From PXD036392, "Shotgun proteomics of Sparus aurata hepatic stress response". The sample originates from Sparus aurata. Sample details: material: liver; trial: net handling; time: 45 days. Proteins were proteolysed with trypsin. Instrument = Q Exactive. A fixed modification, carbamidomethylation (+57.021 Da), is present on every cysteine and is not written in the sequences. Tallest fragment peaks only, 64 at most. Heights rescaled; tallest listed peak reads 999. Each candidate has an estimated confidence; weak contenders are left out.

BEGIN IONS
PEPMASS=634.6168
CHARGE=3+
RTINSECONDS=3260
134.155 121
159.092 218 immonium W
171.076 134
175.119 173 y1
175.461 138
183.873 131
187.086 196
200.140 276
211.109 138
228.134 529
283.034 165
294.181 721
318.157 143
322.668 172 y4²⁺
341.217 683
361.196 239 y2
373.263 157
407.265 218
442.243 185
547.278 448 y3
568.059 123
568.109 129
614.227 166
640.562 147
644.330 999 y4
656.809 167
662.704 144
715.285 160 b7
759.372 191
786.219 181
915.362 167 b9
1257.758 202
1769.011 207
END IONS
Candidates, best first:
#1 AGSCTHTAEQTNPWWR (good, 90%)
Modified residues: only the fixed ones
Monoisotopic mass: 1900.8275 Da
Cleavages seen: 6 of 15
Residues whose order the peaks leave open: A1-T7, A8-E9, Q10-N12